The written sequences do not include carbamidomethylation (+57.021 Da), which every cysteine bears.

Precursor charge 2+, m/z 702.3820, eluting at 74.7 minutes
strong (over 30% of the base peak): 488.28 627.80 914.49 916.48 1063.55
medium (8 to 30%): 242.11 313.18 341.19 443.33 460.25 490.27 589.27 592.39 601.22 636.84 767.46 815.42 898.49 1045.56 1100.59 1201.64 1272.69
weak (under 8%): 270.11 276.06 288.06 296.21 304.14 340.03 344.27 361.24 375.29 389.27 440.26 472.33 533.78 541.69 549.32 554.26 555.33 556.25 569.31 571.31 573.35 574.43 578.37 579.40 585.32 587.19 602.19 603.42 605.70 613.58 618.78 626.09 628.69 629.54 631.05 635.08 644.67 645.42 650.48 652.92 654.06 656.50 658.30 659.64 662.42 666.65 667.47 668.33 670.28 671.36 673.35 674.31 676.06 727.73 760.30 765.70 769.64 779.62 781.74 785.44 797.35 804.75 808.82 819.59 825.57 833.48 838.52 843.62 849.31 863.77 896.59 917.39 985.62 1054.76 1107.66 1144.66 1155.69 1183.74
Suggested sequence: AGLVFPTEVWTAL
Probability correct: 0.99
Modified residues: none
Molecular formula: C68H102N14O18
Calculated monoisotopic mass: 1402.7497 Da
Error: -0.1 ppm
Measured neutral mass: 1402.749 Da
Stretches of unproven order: A1-L3, T7-E8
Marked peaks:
  304.14 y3
  490.27 y4
  589.27 y5
  916.48 y8
  1063.55 y9
  242.11 b3
  341.19 b4
  488.28 b5
  585.32 b6
  815.42 b8
  914.49 b9
  1100.59 b10
  1201.64 b11
  1272.69 b12
  571.31 y5-H2O
  898.49 y8-H2O
  1045.56 y9-H2O
  1144.66 y10-H2O
  668.33 b7-H2O
  797.35 b8-H2O
  313.18 a4
  460.25 a5
  917.39 y8 13C

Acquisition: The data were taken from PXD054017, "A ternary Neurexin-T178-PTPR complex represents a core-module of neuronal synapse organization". Organisms in this study: Mus musculus and Rattus norvegicus. Conditions of this sample: material: brain membrane fraction; treatment: affinity purification with anti-NXPH3; method: Orbitrap Elite, CID top10. Enzyme used for proteolysis: trypsin. Peptide fragmentation: CID. MS2 resolution: low (0.5 m/z tolerance).